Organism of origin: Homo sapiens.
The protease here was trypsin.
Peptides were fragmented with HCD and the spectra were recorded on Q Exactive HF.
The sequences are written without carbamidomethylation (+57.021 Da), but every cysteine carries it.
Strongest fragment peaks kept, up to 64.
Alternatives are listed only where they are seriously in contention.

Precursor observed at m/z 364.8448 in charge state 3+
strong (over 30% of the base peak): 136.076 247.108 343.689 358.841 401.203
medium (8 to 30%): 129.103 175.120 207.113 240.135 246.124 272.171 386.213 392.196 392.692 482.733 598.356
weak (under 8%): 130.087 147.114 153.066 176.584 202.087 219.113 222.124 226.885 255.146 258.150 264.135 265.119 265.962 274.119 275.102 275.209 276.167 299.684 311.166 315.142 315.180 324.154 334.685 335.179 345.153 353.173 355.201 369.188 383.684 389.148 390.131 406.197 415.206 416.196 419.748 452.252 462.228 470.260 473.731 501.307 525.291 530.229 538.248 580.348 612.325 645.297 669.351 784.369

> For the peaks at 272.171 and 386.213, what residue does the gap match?
The interval measures 114.042 and matches asparagine (N), residue mass 114.043.

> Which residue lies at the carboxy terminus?
Arginine, symbol R.

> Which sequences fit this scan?
QYDGSRNPR
Estimated confidence: firm
Alternative assignments: none close

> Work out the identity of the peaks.
136.076 = Imm-Y; 175.120 = y1; 255.146 = y2-17; 264.135 = a2; 272.171 = y2; 274.119 = b2-18; 275.102 = b2-17; 315.180 = y5^2; 334.685 = y6-18^2; 335.179 = y6-17^2; 343.689 = y6^2; 345.153 = b6-18^2; 358.841 = p-18^3; 369.188 = y3-17; 386.213 = y3; 389.148 = b3-18; 390.131 = b3-17; 392.196 = y7-18^2; 392.692 = y7-17^2; 401.203 = y7^2; 415.206 = internal-GSRN; 473.731 = y8-18^2; 482.733 = y8^2; 525.291 = y4-17; 612.325 = y5-17; 669.351 = y6-17; 784.369 = y7-17

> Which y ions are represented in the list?
y1, y2, y3, y5, y6, y7 and y8.

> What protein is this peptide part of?
Membrane-associated progesterone receptor component 2 (PGRMC2, O15173), residues 110 to 118.